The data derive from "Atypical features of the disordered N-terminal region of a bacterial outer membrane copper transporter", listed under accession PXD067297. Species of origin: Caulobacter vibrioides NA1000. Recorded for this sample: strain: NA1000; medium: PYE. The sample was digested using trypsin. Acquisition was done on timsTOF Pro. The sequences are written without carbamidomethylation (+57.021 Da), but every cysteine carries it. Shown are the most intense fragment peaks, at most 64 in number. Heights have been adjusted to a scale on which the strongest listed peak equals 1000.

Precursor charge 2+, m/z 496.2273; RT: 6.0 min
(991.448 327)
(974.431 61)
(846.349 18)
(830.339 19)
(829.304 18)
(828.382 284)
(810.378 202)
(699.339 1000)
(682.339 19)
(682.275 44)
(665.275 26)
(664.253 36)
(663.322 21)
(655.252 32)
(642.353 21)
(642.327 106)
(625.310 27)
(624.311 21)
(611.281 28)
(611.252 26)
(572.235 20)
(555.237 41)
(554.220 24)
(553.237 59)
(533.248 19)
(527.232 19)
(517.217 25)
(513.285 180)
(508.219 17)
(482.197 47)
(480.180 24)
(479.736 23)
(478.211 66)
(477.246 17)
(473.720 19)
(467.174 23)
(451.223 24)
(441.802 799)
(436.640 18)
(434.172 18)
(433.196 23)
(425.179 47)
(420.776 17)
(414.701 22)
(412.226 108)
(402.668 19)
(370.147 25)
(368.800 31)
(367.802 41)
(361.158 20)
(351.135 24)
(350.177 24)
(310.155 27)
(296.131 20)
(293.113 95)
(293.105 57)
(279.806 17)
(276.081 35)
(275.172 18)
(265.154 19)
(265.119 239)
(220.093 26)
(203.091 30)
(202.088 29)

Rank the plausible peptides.
- YEGETHGAK | confident, 99%

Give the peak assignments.
275.172: y3, 412.226: y4, 513.285: y5, 642.327: y6, 699.339: y7, 350.177: y7++, 828.382: y8, 414.701: y8++, 293.113: b2, 624.311: y6-H2O, 810.378: y8-H2O, 265.119: a2, 991.448: parent, 425.179: internal GETH

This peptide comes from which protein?
N-carbamoyl-L-amino acid hydrolase (CCNA_02686, A0A0H3CAG9), residues 69 to 77.

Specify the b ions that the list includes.
b2.